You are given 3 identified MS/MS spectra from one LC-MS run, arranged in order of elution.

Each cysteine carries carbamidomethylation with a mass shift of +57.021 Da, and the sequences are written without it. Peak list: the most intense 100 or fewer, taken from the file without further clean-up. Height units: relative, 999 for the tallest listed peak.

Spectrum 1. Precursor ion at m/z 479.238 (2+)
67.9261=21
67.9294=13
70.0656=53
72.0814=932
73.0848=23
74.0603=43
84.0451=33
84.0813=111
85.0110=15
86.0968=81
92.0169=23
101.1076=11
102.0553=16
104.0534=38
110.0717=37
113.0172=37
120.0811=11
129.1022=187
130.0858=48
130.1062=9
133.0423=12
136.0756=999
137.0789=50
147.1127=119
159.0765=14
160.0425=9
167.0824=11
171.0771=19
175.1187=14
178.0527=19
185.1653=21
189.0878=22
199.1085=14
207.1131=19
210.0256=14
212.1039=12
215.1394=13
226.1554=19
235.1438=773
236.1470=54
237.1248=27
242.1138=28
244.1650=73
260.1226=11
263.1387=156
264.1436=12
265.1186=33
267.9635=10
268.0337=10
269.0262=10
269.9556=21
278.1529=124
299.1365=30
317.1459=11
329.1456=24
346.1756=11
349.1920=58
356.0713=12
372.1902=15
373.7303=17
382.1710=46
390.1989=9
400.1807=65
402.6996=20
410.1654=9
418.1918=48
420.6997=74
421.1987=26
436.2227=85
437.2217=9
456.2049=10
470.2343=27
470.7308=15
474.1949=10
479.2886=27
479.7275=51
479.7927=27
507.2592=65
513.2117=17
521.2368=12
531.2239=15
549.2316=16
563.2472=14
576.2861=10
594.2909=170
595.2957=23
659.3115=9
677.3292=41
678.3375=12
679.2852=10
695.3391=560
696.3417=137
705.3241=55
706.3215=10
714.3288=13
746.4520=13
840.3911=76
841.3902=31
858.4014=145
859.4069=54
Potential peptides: {"VYTSASAMK": 0.99}
Mods: none | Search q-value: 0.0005 | Observed mass: 956.461 Da
Explained peaks:
147.1127,y1
278.1529,y2
349.1920,y3
436.2227,y4
507.2592,y5
594.2909,y6
695.3391,y7
858.4014,y8
263.1387,b2
129.1022,y1-H2O
130.0858,y1-NH3
576.2861,y6-H2O
677.3292,y7-H2O
840.3911,y8-H2O
420.6997,y8-H2O²⁺
346.1756,b3-H2O
235.1438,a2
470.2343,parent-H2O²⁺
159.0765,internal-SA
171.0771,internal-TS-H2O
189.0878,internal-TS
237.1248,internal-YT-CO
242.1138,internal-TSA-H2O
260.1226,internal-TSA
265.1186,internal-YT
317.1459,internal-SASA
72.0814,Imm-V
74.0603,Imm-T
84.0813,Imm-K-NH3
101.1076,Imm-K
104.0534,Imm-M
136.0756,Imm-Y
73.0848,Imm-V+i
130.1062,y1-H2O+i
137.0789,Imm-Y+i
236.1470,a2+i
264.1436,b2+i
421.1987,y8-H2O²⁺+i
437.2217,y4+i
595.2957,y6+i
678.3375,y7-H2O+i
696.3417,y7+i
841.3902,y8-H2O+i
859.4069,y8+i

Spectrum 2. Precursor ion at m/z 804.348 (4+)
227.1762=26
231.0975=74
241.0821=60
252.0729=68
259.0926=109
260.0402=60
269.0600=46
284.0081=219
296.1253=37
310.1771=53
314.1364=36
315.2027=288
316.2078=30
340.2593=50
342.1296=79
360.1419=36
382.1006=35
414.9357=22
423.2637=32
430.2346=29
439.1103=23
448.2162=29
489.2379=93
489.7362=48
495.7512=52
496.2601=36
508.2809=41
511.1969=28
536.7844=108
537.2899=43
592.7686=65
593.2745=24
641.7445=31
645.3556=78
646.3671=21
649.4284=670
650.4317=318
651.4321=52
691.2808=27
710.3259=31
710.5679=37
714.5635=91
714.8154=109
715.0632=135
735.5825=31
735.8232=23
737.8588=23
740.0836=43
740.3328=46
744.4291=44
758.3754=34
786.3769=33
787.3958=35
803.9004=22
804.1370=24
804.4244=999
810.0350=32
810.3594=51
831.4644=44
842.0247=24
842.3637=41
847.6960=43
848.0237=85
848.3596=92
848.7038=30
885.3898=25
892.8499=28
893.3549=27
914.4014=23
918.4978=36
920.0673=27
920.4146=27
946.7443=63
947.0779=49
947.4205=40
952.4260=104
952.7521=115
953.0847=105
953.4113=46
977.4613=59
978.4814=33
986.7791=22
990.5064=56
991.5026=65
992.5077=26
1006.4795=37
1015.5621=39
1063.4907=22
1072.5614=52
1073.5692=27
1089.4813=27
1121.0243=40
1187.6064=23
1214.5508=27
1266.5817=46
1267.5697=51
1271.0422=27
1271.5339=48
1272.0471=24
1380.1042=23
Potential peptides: {"EETPSENGMNNGDHEVASEDGPSSVSKDPAK": 0.99}
Mods: none | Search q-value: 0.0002 | Observed mass: 3213.363 Da
Explained peaks:
315.2027,y3
430.2346,y4
645.3556,y6
744.4291,y7
831.4644,y8
918.4978,y9
1015.5621,y10
508.2809,y10²⁺
1072.5614,y11
536.7844,y11²⁺
1187.6064,y12
737.8588,y15²⁺
787.3958,y16²⁺
1006.4795,y20²⁺
1063.4907,y21²⁺
1214.5508,y24²⁺
810.0350,y24³⁺
1271.5339,y25²⁺
920.0673,y27³⁺
952.4260,y28³⁺
259.0926,b2
360.1419,b3
241.0821,b2-H2O
342.1296,b3-H2O
231.0975,a2
296.1253,internal-PSE-H2O
314.1364,internal-PSE
316.2078,y3+i
537.2899,y11²⁺+i
952.7521,y28³⁺+i
953.0847,y28³⁺+2i
953.4113,y28³⁺+3i
1073.5692,y11+i

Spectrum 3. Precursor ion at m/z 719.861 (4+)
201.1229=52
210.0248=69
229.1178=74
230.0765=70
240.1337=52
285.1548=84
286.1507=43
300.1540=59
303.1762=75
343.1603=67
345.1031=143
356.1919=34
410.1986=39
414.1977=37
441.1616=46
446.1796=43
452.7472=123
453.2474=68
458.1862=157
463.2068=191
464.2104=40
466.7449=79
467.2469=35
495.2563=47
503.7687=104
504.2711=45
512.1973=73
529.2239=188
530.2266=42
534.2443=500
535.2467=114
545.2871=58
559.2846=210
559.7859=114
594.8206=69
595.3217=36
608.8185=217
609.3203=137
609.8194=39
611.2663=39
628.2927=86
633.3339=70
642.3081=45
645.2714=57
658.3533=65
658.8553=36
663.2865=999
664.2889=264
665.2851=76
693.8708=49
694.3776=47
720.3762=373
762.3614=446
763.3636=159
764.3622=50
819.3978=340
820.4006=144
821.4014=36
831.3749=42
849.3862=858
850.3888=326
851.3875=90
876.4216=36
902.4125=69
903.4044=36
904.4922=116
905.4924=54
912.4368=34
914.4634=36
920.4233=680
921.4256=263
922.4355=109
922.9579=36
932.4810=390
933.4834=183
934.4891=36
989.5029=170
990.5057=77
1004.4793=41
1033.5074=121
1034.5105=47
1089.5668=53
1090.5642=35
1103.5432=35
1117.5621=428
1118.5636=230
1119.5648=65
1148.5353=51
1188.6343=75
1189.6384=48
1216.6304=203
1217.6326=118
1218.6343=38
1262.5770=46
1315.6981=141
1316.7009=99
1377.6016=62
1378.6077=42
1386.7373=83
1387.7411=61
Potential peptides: {"YAREIEGIGQVVALDNDLASVEACQR": 0.99}
Mods: only the fixed ones | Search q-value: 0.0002 | Observed mass: 2875.415 Da
Explained peaks:
303.1762,y2
463.2068,y3
534.2443,y4
663.2865,y5
762.3614,y6
849.3862,y7
920.4233,y8
1033.5074,y9
1148.5353,y10
1262.5770,y11
1377.6016,y12
633.3339,b5
819.3978,b7
410.1986,b7²⁺
932.4810,b8
466.7449,b8²⁺
989.5029,b9
495.2563,b9²⁺
1117.5621,b10
559.2846,b10²⁺
1216.6304,b11
608.8185,b11²⁺
1315.6981,b12
658.3533,b12²⁺
1386.7373,b13
693.8708,b13²⁺
286.1507,y2-NH3
446.1796,y3-NH3
645.2714,y5-H2O
831.3749,y7-H2O
902.4125,y8-H2O
903.4044,y8-NH3
914.4634,b8-H2O
904.4922,a8
1089.5668,a10
1188.6343,a11
201.1229,internal-LD-CO
229.1178,internal-LD
230.0765,internal-DN
285.1548,internal-GQV
300.1540,internal-IEG
343.1603,internal-LDN
345.1031,internal-DND
356.1919,internal-GIGQ
414.1977,internal-ALDN
458.1862,internal-LDND
464.2104,y3+i
467.2469,b8²⁺+i
535.2467,y4+i
559.7859,b10²⁺+i
609.3203,b11²⁺+i
609.8194,b11²⁺+2i
658.8553,b12²⁺+i
664.2889,y5+i
694.3776,b13²⁺+i
763.3636,y6+i
764.3622,y6+2i
820.4006,b7+i
821.4014,b7+2i
850.3888,y7+i
851.3875,y7+2i
905.4924,a8+i
921.4256,y8+i
922.4355,y8+2i
933.4834,b8+i
934.4891,b8+2i
990.5057,b9+i
1034.5105,y9+i
1090.5642,a10+i
1118.5636,b10+i
1119.5648,b10+2i
1189.6384,a11+i
1217.6326,b11+i
1218.6343,b11+2i
1316.7009,b12+i
1378.6077,y12+i
1387.7411,b13+i

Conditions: For digestion, trypsin was used. Acquisition was done on Q Exactive.